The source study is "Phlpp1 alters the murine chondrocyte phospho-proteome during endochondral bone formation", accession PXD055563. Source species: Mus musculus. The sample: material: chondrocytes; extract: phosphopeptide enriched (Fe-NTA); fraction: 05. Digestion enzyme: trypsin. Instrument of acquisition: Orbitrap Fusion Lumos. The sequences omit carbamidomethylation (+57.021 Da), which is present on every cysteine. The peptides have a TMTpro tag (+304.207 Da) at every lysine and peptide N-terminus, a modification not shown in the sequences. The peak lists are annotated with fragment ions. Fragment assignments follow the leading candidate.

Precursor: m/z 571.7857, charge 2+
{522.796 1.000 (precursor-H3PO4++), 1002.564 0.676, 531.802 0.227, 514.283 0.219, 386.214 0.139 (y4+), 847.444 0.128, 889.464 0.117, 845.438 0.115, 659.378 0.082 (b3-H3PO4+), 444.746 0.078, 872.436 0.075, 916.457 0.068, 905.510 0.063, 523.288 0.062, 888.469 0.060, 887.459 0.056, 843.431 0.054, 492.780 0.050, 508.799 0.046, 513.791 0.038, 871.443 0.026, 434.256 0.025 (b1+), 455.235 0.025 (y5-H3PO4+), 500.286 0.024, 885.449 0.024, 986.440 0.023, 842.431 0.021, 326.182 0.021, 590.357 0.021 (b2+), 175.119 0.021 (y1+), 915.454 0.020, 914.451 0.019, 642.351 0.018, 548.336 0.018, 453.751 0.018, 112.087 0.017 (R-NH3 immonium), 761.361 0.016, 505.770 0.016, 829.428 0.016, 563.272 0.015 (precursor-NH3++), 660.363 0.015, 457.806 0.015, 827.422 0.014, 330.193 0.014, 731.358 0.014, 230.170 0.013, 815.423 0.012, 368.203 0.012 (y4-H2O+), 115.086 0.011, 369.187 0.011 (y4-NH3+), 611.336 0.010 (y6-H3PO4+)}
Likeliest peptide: ERS[Phospho]PGGR
Match confidence: 98%
Mods: phosphorylation on S3
Chemical formula: C37[13C]7H77N14[15N]2O17P
Explained intensity: 35%
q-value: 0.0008
Stretches of unproven order: P4-G6